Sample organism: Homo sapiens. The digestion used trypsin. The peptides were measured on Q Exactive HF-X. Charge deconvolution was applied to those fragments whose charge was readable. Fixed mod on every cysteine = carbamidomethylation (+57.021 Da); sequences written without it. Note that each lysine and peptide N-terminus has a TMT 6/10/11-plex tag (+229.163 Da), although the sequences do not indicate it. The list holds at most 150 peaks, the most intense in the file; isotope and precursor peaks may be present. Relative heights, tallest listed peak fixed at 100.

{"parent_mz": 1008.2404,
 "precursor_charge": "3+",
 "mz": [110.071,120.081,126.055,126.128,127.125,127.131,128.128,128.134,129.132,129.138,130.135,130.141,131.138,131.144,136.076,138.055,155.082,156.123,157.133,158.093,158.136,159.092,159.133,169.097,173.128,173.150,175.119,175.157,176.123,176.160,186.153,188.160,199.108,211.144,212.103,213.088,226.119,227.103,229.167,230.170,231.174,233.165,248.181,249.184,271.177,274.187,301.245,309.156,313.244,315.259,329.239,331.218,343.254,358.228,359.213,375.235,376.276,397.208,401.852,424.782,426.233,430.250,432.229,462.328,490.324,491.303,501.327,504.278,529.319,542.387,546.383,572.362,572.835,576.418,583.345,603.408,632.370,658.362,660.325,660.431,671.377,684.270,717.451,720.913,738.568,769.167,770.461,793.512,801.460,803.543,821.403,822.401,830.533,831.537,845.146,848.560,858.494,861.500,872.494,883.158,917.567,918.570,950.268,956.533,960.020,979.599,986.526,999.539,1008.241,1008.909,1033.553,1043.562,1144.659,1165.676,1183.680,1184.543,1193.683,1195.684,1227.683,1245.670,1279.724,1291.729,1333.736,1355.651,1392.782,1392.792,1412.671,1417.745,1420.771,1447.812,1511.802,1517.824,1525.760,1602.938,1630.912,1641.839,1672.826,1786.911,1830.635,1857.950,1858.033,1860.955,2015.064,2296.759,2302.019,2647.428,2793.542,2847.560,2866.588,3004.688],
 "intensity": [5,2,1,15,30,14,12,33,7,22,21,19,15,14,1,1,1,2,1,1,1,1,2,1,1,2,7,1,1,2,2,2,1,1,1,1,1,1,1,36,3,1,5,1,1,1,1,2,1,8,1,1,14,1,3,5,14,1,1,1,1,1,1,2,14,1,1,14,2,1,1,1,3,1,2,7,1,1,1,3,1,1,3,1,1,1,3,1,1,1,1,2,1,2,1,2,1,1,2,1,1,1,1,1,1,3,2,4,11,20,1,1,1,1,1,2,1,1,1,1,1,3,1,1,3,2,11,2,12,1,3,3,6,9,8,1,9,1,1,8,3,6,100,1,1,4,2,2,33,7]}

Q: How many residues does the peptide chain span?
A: 17 residues long.

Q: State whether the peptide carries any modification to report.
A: No, there is none to report.

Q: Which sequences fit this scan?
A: {"EAVEKEFEPLLNWMKDK": 0.99}

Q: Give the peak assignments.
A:
120.081 immonium F
126.128 reporter
127.125 reporter
127.131 reporter
128.128 reporter
128.134 reporter
129.132 reporter
129.138 reporter
130.135 reporter
130.141 reporter
131.138 reporter
131.144 reporter
159.092 immonium W
230.170 intact tag
231.174 intact tag isotope
331.218 a1
359.213 b1
376.276 y1
424.782 y3++
430.250 b2
491.303 y2
501.327 a3
529.319 b3
572.835 b6++
583.345 y5++
658.362 b4
831.537 y3-NH3
848.560 y3
872.494 b11++
979.599 y4
1008.241 parent+++
1144.659 b6
1165.676 y5
1279.724 y6
1291.729 b7
1392.782 a8
1392.792 y7
1420.771 b8
1517.824 b9
1602.938 y9
1630.912 b10
1858.033 b12
2647.428 b16